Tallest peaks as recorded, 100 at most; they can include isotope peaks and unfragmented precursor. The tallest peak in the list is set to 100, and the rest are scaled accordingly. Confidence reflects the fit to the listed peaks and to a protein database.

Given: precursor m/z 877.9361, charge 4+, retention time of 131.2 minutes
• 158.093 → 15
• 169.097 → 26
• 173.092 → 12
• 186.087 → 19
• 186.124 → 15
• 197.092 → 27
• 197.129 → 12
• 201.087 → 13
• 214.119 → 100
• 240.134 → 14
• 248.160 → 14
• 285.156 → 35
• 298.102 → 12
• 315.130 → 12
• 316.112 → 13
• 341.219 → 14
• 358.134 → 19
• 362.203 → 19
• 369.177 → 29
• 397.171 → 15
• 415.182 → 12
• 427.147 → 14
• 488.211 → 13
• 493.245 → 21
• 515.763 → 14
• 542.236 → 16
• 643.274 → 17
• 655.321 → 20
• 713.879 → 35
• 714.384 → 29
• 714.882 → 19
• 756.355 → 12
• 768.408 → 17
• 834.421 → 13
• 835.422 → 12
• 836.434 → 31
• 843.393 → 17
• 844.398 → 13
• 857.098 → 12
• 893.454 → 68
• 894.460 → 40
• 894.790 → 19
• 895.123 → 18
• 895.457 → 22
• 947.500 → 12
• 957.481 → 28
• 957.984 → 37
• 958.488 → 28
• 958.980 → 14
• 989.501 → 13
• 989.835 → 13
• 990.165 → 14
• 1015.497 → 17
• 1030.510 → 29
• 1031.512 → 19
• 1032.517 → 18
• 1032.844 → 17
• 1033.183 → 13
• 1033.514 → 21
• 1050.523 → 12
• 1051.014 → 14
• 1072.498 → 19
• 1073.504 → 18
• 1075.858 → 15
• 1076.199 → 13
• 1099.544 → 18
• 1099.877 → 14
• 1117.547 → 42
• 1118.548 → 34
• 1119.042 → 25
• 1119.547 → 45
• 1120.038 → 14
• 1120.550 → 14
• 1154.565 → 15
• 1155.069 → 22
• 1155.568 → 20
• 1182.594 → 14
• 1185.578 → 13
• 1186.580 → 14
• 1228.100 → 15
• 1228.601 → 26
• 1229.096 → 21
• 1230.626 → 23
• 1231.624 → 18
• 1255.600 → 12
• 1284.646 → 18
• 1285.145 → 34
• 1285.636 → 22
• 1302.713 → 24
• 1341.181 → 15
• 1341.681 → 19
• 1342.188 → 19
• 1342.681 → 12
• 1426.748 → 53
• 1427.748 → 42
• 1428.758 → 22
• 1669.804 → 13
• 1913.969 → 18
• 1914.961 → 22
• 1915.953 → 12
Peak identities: 158.093: internal-NA-CO | 173.092: y3-NH3++ | 186.087: internal-NA | 186.124: a2 | 197.092: b2-NH3 | 197.129: internal-PV | 201.087: internal-AE | 214.119: b2 | 248.160: y2 | 285.156: b3 | 298.102: internal-EDA-H2O | 315.130: internal-NAE | 316.112: internal-EDA | 362.203: y3 | 397.171: b4-NH3 | 415.182: internal-EDAV | 488.211: internal-PFNE | 493.245: y4 | 515.763: y9++ | 713.879: y13++ | 714.384: y13++ isotope | 714.882: y13++ 2nd isotope | 836.434: y7 | 893.454: y8 | 894.460: y8 isotope | 895.457: y8 2nd isotope | 957.481: y17++ | 957.984: y17++ isotope | 958.488: y17++ 2nd isotope | 989.501: y27+++ | 989.835: y27+++ isotope | 990.165: y27+++ 2nd isotope | 1030.510: y9 | 1031.512: y9 isotope | 1032.517: y9 2nd isotope | 1033.514: y9 3rd isotope | 1050.523: y19++ | 1099.544: y10-H2O | 1117.547: y10 | 1118.548: y10 isotope | 1119.547: y10 2nd isotope | 1120.550: y10 3rd isotope | 1154.565: y21++ | 1155.069: y21++ isotope | 1155.568: y21++ 2nd isotope | 1228.100: y22++ | 1228.601: y22++ isotope | 1229.096: y22++ 2nd isotope | 1230.626: y11 | 1231.624: y11 isotope | 1284.646: y23++ | 1285.145: y23++ isotope | 1285.636: y23++ 2nd isotope | 1341.181: y24++ | 1341.681: y24++ isotope | 1342.188: y24++ 2nd isotope | 1342.681: y24++ 3rd isotope | 1426.748: y13 | 1427.748: y13 isotope | 1428.758: y13 2nd isotope | 1913.969: y17 | 1914.961: y17 isotope | 1915.953: y17 2nd isotope
Peptide call: VNAEEDAVILFAHADPFNEPVISHGPFVMNTK - confident
Mods: none
Chemical formula: C159H238N40O48S
Matched intensity: 71%
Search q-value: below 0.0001
Organism: Bdellovibrio bacteriovorus
Neutral mass: 3507.715 Da
Residues whose order the peaks leave open: V1-N2, D6-V8, A12-H13, A14-D15, P16-E19, P20-V21, P26-V28, T31-K32

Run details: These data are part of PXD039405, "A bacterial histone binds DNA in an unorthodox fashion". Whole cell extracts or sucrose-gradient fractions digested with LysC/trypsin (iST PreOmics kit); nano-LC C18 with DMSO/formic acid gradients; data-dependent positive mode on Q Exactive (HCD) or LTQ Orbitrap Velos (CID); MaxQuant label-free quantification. Sample conditions: organism: Bdellovibrio bacteriovorus; material: cells; extract: whole cell extract; method: Q Exactive, HCD, 120 min gradient. Proteins were cut into peptides with trypsin. The spectra were recorded with HCD fragmentation.